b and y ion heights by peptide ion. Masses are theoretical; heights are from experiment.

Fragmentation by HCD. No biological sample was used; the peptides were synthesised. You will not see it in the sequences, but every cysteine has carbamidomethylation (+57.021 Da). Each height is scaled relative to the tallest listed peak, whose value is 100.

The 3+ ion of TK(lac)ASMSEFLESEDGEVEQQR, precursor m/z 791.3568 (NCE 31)
175.12|100% (y1)
187.11|8% (b3 2+)
302.17|10% (b2)
303.18|31% (y2)
330.18|17% (y5 2+)
373.21|7% (b3)
423.21|2% (y7 2+)
431.24|22% (y3)
460.24|4% (b4)
477.72|9% (b8 2+)
534.26|8% (b9 2+)
560.28|38% (y4)
591.28|7% (b5)
659.35|30% (y5)
783.36|10% (y13 2+)
788.39|15% (y6)
807.36|42% (b7)
845.41|62% (y7)
954.42|27% (b8)
960.44|57% (y8)
971.42|2% (b17 2+)
1067.51|5% (b9)
1089.48|31% (y9)
1176.51|17% (y10)
1196.55|1% (b10)
1305.56|7% (y11)
1565.71|2% (y13)

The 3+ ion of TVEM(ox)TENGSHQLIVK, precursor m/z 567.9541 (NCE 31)
147.11|99% (y1)
201.12|100% (b2)
246.18|35% (y2)
330.17|11% (b3)
359.27|15% (y3)
441.26|2% (y8 2+)
472.35|11% (y4)
498.29|17% (y9 2+)
562.81|1% (y10 2+)
600.41|2% (y5)
613.33|28% (y11 2+)
686.85|17% (y12 2+)
737.47|2% (y6)
751.37|20% (y13 2+)
778.37|3% (b14 2+)
821.33|4% (b7)
824.50|9% (y7)
881.52|2% (y8)
995.56|10% (y9)
1124.61|13% (y10)
1225.65|11% (y11)

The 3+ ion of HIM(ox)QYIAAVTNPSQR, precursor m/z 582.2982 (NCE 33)
175.12|24% (y1)
244.13|11% (y4 2+)
251.15|5% (b2)
263.63|6% (b4 2+)
301.16|1% (y5 2+)
303.18|5% (y2)
345.16|26% (b5 2+)
351.68|1% (y6 2+)
390.21|6% (y3)
398.19|5% (b3)
401.70|23% (b6 2+)
437.22|26% (b7 2+)
472.74|4% (b8 2+)
487.26|96% (y4)
526.24|42% (b4)
572.79|4% (b10 2+)
601.31|44% (y5)
689.31|58% (b5)
702.35|100% (y6)
801.42|34% (y7)
802.39|37% (b6)
872.46|30% (y8)
873.43|44% (b7)
943.50|47% (y9)
944.47|53% (b8)
1043.53|5% (b9)
1056.58|4% (y10)

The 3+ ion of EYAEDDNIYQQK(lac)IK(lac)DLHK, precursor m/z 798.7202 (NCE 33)
147.11|23% (y1)
284.17|48% (y2)
293.11|41% (b2)
356.70|5% (y5 2+)
364.15|14% (b3)
397.26|35% (y3)
413.25|4% (y6 2+)
512.28|51% (y4)
641.36|6% (y9 2+)
712.40|100% (y5)
722.89|25% (y10 2+)
779.44|6% (y11 2+)
825.48|74% (y6)
836.46|5% (y12 2+)
837.29|4% (b7)
893.97|7% (y13 2+)
950.37|6% (b8)
1025.60|65% (y7)
1051.52|5% (y16 2+)
1153.66|54% (y8)
1281.72|42% (y9)
1444.78|79% (y10)

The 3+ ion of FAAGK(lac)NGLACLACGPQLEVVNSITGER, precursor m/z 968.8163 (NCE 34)
175.12|100% (y1)
304.16|14% (y2)
361.18|18% (y3)
462.23|27% (y4)
662.35|47% (y6)
776.39|42% (y7)
831.44|16% (b8)
875.46|67% (y8)
974.53|57% (y9)
1103.57|86% (y10)
1216.65|36% (y11)
1441.76|20% (y13)

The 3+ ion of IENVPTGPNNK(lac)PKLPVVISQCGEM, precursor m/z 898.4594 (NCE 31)
150.06|33% (y1)
243.13|36% (b2)
279.10|4% (y2)
336.12|4% (y3)
357.18|100% (b3)
456.25|33% (b4)
553.30|4% (b5)
654.35|7% (b6)
711.24|1% (y6)
711.37|4% (b7)
787.93|4% (b14 2+)
808.42|9% (b8)
836.46|6% (b15 2+)
885.99|7% (b16 2+)
886.46|3% (y15 2+)
922.46|6% (b9)
935.53|5% (b17 2+)
992.07|5% (b18 2+)
1020.52|4% (y18 2+)
1071.04|2% (y19 2+)
1119.57|2% (y20 2+)
1457.75|1% (y13)
1461.77|1% (b13)
1574.85|8% (b14)

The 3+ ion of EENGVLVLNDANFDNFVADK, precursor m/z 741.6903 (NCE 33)
147.11|28% (y1)
259.09|27% (b2)
262.14|44% (y2)
333.18|100% (y3)
373.14|11% (b3)
430.16|20% (b4)
432.25|51% (y4)
478.23|15% (y8 2+)
529.23|41% (b5)
535.25|3% (y9 2+)
579.31|28% (y5)
628.28|7% (y11 2+)
642.31|42% (b6)
693.36|41% (y6)
741.38|26% (b7)
808.38|89% (y7)
854.46|4% (b8)
955.45|73% (y8)
1069.49|82% (y9)
1140.53|34% (y10)
1255.56|24% (y11)
1369.60|28% (y12)
1482.69|9% (y13)